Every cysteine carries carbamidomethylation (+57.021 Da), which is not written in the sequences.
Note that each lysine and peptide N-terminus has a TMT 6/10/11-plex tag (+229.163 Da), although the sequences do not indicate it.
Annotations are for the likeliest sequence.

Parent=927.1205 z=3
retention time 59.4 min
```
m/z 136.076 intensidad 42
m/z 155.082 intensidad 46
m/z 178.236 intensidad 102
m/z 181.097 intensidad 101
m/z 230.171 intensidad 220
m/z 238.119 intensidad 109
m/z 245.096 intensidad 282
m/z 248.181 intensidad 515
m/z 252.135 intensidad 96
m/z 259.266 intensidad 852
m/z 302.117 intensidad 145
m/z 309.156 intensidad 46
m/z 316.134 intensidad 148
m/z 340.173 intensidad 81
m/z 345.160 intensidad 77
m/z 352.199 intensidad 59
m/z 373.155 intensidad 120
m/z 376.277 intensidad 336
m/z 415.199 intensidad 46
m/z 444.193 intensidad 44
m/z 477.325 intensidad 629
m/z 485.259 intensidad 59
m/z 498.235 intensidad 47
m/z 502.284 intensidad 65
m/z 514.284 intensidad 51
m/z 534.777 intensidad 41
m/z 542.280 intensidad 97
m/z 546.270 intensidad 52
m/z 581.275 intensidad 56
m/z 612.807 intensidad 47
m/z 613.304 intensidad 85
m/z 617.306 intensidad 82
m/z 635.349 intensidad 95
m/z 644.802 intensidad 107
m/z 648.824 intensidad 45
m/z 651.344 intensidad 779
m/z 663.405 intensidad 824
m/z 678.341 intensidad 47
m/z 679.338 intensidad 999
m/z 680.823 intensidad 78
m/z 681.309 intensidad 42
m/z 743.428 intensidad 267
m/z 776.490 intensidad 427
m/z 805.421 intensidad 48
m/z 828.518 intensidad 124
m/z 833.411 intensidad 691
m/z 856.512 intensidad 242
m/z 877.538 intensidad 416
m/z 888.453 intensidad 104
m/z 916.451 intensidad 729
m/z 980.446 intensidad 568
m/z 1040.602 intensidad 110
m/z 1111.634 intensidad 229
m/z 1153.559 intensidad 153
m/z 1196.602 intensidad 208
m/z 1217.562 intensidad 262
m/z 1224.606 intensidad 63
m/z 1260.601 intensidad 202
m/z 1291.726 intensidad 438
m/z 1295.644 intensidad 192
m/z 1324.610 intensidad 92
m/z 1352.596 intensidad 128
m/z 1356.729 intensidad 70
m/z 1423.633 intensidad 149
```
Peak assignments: 376.277 y1 +K | 477.325 y2 +T | 663.405 y3 +W | 776.490 y4 +L | 877.538 y5 +T | 1040.602 y6 +Y | 1111.634 y7 +A | 502.284 b3 +ANS | 485.259 b3-NH3 | 542.280 b4-NH3 | 679.338 b5-NH3 | 340.173 b5-NH3++ | 833.411 b7-NH3 | 980.446 b8-NH3 | 1352.596 b12-NH3 | 1423.633 b13-NH3 | 155.082 int PG | 245.096 int M[Oxidation]P | 302.117 int PGM[Oxidation] | 373.155 int PM[Oxidation]GA | 444.193 int PM[Oxidation]GAA | 136.076 immonium Y | 230.171 intact tag
Best match: ANSGHPGM[Oxidation]PM[Oxidation]GAAPMAYTLWTK (fair) or ANSGHPGM[Oxidation]PMGAAPM[Oxidation]AYTLWTK (speculative)
Too few site-determining ions to place the modification firmly.
Source protein: Transketolase (tkt, P45694)
Location: 23-44
Organism: Bacillus subtilis
Measured neutral mass: 2778.340 Da

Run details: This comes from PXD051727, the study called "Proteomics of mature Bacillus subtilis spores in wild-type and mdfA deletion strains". Organism(s): Bacillus subtilis PY79. Sample conditions: strain: PY79; material: mature spores; extract: high pH reversed-phase peptide fraction; fraction: 7. The digestion used trypsin. What were the spectra measured on? Orbitrap Fusion.